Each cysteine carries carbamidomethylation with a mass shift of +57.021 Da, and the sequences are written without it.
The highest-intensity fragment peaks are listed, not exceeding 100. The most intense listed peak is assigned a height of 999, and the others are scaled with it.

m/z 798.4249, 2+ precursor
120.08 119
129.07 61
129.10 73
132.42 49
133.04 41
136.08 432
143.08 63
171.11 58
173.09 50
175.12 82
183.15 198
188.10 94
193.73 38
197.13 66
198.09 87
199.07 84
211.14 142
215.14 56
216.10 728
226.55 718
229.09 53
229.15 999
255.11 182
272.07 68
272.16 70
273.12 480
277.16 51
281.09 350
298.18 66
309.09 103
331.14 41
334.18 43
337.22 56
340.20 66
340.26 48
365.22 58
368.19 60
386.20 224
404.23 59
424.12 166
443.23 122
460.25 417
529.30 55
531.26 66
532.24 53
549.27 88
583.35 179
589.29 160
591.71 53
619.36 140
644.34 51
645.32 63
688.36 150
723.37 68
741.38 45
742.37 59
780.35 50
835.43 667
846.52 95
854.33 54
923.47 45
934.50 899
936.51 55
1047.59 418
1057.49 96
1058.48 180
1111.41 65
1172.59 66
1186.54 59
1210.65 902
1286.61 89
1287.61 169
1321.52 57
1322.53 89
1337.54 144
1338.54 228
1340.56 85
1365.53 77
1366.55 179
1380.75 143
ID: NTGIYIVFVEPSTR, 99%
Explained intensity: 52%
Backbone bonds with an ion: 10 of 13
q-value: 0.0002
Protein: Aspartate carbamoyltransferase (pyrB, A0ABX5QUT0)
Location: 48-61
Taxon: Fervidobacterium changbaicum
Measured neutral mass: 1594.835 Da
Order taken from the database: N1-T2, P11-T13
Fragment annotation: [(120.08, "F immonium"), (136.08, "Y immonium"), (171.11, "internal GI"), (175.12, "y1+"), (188.10, "a2+"), (198.09, "b2-H2O+"), (199.07, "b2-NH3+"), (216.10, "b2+"), (255.11, "b3-H2O+"), (273.12, "b3+"), (277.16, "internal IY"), (368.19, "b4-H2O+"), (386.20, "b4+"), (443.23, "y4-NH3+"), (460.25, "y4+"), (531.26, "b5-H2O+"), (532.24, "b5-NH3+"), (549.27, "b5+"), (589.29, "y5+"), (644.34, "b6-H2O+"), (645.32, "b6-NH3+"), (688.36, "y6+"), (835.43, "y7+"), (934.50, "y8+"), (1047.59, "y9+"), (1210.65, "y10+"), (1380.75, "y12+")]

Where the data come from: The sample analysed here came from Fervidobacterium changbaicum. The sample: strain: CBS-1; genome: CP026721. Proteins were cut into peptides with trypsin. Spectrometer: Orbitrap Exploris 480.